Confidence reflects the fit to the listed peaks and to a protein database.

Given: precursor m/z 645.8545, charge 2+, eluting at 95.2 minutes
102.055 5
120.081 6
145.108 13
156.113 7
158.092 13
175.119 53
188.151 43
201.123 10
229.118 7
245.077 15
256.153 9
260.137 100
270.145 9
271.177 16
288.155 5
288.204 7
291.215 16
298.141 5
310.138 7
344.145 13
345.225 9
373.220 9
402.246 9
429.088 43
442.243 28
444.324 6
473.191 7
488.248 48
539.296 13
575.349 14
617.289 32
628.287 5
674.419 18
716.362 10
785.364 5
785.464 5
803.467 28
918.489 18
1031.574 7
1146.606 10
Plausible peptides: {"(itraq4)-DIDEVSSLLR": "almost certain, 99%"}
Mods: an iTRAQ 4-plex tag on the N-terminus | Theoretical neutral mass: 1289.6949 Da | Precursor error: -0.3 ppm | Bonds covered: 7 of 9 | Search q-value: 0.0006 | From protein: T-complex protein 1 subunit theta (CCT8, P50990) | Protein's organism: Homo sapiens | Observed mass: 1289.694 Da
Fragment annotation:
- y1, 175.12
- y2, 288.20
- y5, 575.35
- y6, 674.42
- y7, 803.47
- y8, 918.49
- y9, 1031.57
- b1, 260.14
- b2, 373.22
- b3, 488.25
- b4, 617.29
- b5, 716.36
- y1-NH3, 158.09
- y2-NH3, 271.18
- a2, 345.23
- internal SL, 201.12
- internal ID, 229.12
- internal DE, 245.08
- internal SSL-H2O, 270.15
- internal SSL, 288.16
- internal DEV, 344.15
- imm(E), 102.06
- whole tag, 145.11

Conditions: This one is from Homo sapiens. Quantitative phosphoproteomics comparing a metastatic clone of the colorectal cancer cell line HCT116 with its non-metastatic parent clone. Sample conditions: strain: HCT116; material: cells; extract: IMAC phosphopeptide enrichment; itraq mix: metastatic clone (116, 117) and non-metastatic parent clone (114, 115). The proteins had been digested by trypsin. Note that the instrument was LTQ Orbitrap Velos.